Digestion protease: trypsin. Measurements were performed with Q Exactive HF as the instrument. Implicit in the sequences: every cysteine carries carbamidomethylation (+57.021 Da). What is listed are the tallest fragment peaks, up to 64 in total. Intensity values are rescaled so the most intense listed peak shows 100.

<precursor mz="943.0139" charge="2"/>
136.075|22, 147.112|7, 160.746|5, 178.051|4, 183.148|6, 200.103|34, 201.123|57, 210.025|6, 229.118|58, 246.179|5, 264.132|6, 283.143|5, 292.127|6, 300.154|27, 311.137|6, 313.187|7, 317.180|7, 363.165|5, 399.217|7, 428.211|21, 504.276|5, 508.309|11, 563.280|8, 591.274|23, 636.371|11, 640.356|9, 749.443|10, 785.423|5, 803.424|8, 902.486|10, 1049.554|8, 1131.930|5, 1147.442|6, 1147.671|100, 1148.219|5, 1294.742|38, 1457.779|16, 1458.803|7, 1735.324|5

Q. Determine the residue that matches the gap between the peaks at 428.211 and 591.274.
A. The separation is 163.063, consistent with tyrosine (Y) at residue mass 163.063.

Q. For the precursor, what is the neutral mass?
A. 1884.013 Da. Working: subtract the proton mass 1.00728 from the m/z, then multiply by 2.

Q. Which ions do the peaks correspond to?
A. 147.112 (y1+), 246.179 (y2+), 508.309 (y4+), 636.371 (y5+), 749.443 (y6+), 1147.671 (y10+), 1294.742 (y11+), 1457.779 (y12+), 229.118 (b2+), 300.154 (b3+), 428.211 (b4+), 591.274 (b5+), 201.123 (a2+), 563.280 (a5+), 200.103 (int. AQ), 264.132 (int. QY-CO), 283.143 (int. YF-CO), 292.127 (int. QY), 311.137 (int. YF), 313.187 (int. LAQ), 363.165 (int. AQY), 504.276 (int. LQYV), 136.075 (Imm-Y)

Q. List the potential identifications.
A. DLAQYFPSTILQYVVK
Match confidence: 99%

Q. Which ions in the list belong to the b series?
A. b2, b3, b4 and b5.

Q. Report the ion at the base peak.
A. The peak at m/z 1147.671 comes from y10+, that is, the last 10 residues (PSTILQYVVK), charge 1+.